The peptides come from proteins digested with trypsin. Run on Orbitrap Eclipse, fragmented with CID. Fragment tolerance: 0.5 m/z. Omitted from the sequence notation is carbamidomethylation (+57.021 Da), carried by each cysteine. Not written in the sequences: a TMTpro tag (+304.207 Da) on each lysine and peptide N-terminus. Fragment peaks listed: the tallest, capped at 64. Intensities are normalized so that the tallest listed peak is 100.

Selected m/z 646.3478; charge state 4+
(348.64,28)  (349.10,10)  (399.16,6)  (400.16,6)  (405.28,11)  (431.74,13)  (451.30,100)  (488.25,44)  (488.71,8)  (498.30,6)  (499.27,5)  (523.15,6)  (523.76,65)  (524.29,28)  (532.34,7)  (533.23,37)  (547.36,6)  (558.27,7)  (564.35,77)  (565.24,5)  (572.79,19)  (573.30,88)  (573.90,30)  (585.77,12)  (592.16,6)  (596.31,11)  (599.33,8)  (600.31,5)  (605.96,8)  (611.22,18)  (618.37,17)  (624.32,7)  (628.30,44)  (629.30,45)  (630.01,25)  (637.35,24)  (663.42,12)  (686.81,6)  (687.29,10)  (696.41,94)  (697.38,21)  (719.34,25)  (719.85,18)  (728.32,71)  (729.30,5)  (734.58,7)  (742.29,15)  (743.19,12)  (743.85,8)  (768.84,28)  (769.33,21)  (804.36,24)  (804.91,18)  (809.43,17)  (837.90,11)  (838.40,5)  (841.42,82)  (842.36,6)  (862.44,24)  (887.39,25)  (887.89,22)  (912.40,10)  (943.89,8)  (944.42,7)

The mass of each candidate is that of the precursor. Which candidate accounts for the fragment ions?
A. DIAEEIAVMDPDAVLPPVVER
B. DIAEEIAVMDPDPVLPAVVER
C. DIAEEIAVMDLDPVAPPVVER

The answer is A. Matches among the b and y ions: 12 for A, 8 for B and 9 for C.

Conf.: 0.99
Ions assigned: y7++ 405.28, b2 533.23, y11++ 596.31, y5 599.33, y6 696.41, y6 isotope 697.38, y13++ 719.34, y14++ 768.84, y15++ 804.36, y7 809.43, b13++ 837.90, b5 862.44, b14++ 887.39, b15++ 943.89